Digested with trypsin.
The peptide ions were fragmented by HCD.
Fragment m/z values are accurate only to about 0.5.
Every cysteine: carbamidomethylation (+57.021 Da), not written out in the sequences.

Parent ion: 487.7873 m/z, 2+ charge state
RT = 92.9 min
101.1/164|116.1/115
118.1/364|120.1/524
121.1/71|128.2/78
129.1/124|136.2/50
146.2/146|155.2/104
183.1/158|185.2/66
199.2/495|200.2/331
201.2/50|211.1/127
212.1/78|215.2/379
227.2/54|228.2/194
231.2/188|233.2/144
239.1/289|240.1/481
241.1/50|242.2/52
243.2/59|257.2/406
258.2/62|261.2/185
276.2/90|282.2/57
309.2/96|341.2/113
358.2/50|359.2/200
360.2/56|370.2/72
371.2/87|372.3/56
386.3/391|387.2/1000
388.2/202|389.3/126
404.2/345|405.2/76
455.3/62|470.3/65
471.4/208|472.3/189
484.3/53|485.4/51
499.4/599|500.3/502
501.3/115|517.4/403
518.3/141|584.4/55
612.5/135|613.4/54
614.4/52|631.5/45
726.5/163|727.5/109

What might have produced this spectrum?
1. QQFLINLV (0.99)

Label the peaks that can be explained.
101.1 is a1; 118.1 is y1; 120.1 is imm F; 231.2 is y2; 239.1 is b2-H2O; 240.1 is b2-NH3; 257.2 is b2; 386.3 is b3-H2O; 387.2 is b3-NH3; 388.2 is b3-NH3 isotope; 404.2 is b3; 405.2 is b3 isotope; 499.4 is b4-H2O; 517.4 is b4; 518.3 is b4 isotope; 612.5 is b5-H2O; 726.5 is b6-H2O

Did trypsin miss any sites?
None were missed.